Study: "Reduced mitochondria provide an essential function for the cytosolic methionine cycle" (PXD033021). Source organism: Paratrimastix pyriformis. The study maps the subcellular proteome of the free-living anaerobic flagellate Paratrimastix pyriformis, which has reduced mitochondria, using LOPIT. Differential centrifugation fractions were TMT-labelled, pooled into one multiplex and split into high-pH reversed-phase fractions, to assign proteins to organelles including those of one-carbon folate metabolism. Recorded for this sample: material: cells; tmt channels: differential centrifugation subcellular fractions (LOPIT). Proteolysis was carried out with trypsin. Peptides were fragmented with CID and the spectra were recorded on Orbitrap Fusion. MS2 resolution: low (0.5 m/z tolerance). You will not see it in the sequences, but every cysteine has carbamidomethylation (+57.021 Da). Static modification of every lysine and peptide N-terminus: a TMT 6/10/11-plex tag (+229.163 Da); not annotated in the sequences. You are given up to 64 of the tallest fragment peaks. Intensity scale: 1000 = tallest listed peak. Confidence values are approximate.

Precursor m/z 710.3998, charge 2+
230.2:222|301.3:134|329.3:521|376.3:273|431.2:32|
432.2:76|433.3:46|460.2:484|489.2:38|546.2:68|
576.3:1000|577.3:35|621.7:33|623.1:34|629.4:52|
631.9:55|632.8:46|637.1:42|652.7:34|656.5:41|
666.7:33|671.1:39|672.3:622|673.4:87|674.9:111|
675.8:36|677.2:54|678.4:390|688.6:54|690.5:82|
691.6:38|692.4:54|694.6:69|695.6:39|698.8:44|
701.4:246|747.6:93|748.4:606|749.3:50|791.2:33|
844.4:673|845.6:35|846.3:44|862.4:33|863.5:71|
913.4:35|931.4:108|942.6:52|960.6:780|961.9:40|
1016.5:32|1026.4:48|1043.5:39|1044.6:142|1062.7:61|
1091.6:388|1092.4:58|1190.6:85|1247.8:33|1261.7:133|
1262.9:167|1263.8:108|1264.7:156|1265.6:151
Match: VMPDGDSIK
Chance of being right: 0.99
Close rivals: none in contention
Calculated monoisotopic mass: 1418.7845 Da
Precursor error: +0.4 ppm
Intensity explained: 64%
Cleavages seen: 7 of 8
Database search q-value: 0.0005
From protein: Uncharacterized protein (PAPYR_9237, A0ABQ8U8W0)
Protein positions: 286-294
Neutral mass: 1418.785 Da
Peak labels: 301.3 is a1, 329.3 is b1, 376.3 is y1, 460.2 is b2, 489.2 is y2, 576.3 is y3, 577.3 is y3 iso1, 672.3 is b4, 748.4 is y5, 749.3 is y5 iso1, 844.4 is b6, 863.5 is y6, 913.4 is b7-18, 931.4 is b7, 942.6 is y7-18, 960.6 is y7, 1016.5 is a8, 1044.6 is b8, 1091.6 is y8, 1092.4 is y8 iso1